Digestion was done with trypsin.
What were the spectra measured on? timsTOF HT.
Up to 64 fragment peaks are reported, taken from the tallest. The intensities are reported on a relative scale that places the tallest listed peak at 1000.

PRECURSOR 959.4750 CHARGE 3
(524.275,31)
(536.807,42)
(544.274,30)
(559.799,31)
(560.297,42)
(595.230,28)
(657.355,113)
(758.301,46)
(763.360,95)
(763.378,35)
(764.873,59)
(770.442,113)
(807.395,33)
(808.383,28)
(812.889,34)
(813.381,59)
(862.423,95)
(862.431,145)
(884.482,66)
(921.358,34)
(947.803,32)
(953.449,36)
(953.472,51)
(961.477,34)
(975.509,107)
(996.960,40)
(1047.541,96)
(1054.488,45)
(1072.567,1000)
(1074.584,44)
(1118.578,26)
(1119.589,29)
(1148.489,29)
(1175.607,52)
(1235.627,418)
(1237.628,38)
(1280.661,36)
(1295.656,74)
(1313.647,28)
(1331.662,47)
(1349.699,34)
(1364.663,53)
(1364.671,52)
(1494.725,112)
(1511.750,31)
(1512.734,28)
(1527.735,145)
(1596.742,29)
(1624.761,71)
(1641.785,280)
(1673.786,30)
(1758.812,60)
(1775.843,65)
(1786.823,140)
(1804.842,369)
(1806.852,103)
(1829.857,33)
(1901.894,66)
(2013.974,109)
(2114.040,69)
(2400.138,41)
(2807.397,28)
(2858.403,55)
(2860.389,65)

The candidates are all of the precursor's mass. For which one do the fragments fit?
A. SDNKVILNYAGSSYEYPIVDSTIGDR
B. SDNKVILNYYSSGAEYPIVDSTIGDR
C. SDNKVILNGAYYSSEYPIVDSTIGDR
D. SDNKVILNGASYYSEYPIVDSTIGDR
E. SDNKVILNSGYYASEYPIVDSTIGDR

Answer A: SDNKVILNYAGSSYEYPIVDSTIGDR. A count of matched b and y ions gives 25 for A, 20 for B, 18 for C, 17 for D and 18 for E.

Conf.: confident
Fragment assignments: 524.275 = b9^2, 544.274 = b5, 559.799 = b10^2, 560.297 = b10^2 isotope, 657.355 = b6, 763.360 = y7, 770.442 = b7, 812.889 = b15-17^2, 862.423 = y8, 884.482 = b8, 953.472 = precursor-18^3, 975.509 = y9, 996.960 = y18^2, 1047.541 = b9, 1072.567 = y10, 1118.578 = b10, 1119.589 = b10 isotope, 1175.607 = b11, 1235.627 = y11, 1280.661 = y23^2, 1331.662 = b13-18, 1364.671 = y12, 1494.725 = b14-18, 1512.734 = b14, 1527.735 = y13, 1596.742 = y14-18, 1624.761 = b15-17, 1641.785 = b15, 1758.812 = y16, 1786.823 = b16-18, 1804.842 = b16, 1829.857 = y17, 1901.894 = b17, 2114.040 = b19, 2400.138 = b22-17